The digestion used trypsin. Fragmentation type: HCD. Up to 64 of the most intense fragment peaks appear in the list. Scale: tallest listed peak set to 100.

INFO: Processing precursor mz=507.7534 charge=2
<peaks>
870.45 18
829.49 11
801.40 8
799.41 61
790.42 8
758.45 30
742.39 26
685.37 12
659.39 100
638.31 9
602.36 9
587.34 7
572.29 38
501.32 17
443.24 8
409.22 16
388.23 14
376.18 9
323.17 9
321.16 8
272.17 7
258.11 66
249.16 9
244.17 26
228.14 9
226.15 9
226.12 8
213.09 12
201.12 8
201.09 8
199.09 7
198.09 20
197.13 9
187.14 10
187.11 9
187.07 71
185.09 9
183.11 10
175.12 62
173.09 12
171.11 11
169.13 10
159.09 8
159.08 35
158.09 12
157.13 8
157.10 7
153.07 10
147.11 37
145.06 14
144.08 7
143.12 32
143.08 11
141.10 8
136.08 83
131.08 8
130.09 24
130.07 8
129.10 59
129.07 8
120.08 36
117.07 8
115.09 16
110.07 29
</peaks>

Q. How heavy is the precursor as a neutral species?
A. 1013.492 Da [(m/z − 1.00728) × 2].

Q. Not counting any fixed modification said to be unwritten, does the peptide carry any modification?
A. Nope.

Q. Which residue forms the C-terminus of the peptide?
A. R, that is, arginine.

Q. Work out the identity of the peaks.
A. 117.07 a2, 120.08 Imm-F, 136.08 Imm-Y, 145.06 b2, 158.09 y1-NH3, 175.12 y1, 198.09 b3-H2O, 228.14 int(GGL), 409.22 y3, 572.29 y4, 685.37 y5, 742.39 y6, 799.41 y7, 870.45 y8

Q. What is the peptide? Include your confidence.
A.
#1 GSAGGLYSFR (confident)

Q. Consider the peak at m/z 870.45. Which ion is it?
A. That's y8 at m/z 870.45, in other words the last 8 residues (AGGLYSFR), charge 1+.

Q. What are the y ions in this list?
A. y1, y3, y4, y5, y6, y7 and y8.

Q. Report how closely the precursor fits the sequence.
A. Compared with the calculated m/z (507.7538), the error amounts to -0.8 ppm.